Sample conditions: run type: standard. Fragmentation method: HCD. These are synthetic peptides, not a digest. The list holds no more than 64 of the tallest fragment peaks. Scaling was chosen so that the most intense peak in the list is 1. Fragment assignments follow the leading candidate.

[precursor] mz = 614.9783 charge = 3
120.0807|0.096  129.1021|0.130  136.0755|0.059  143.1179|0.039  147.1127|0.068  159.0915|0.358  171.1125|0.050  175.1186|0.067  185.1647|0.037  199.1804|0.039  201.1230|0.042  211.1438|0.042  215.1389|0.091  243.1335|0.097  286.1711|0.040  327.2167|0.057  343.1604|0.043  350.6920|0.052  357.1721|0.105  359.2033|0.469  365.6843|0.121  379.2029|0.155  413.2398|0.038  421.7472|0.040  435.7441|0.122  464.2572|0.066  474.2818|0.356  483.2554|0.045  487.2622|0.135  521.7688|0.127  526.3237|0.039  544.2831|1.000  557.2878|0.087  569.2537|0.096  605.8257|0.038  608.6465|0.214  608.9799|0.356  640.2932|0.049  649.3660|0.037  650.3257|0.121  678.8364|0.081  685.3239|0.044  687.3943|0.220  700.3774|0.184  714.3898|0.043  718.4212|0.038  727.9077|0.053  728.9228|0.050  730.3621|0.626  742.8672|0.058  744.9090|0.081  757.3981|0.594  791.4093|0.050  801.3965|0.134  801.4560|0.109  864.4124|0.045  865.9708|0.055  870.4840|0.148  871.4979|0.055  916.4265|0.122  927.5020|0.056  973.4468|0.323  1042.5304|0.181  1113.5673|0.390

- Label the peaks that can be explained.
  544.28 y(5), 730.36 y(6), 757.40 b(7), 359.20 y(3), 1113.57 b(11), 159.09 imm. W, 474.28 b(4), 608.98 precursor-H2O+++, 973.45 y(9), 700.38 b(6), 1042.53 b(10), 379.20 b(7)++, 870.48 b(8), 487.26 y(4), 801.40 y(7), 521.77 b(10)++, 916.43 y(8), 435.74 b(8)++, 365.68 y(6)++, 650.33 b(12)++, 357.17 y(6)-NH3++, 120.08 imm. F, 569.25 int PEGLGD, 557.29 b(11)++, 678.84 b(13)++, 175.12 y(1), 464.26 b(9)++, 742.87 b(14)++, 327.22 b(3), 927.50 b(9), 350.69 b(6)++, 171.11 int AV, 685.32 y(13)++, 343.16 int GLGD, 286.17 b(5)++, 143.12 int AV-CO

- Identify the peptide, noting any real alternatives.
    RAVFPEGLGDAWGQPSR (prob. 99%)

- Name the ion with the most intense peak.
  m/z 544.2831 is due to y(5), that is, the last 5 residues (GQPSR), charge 1+.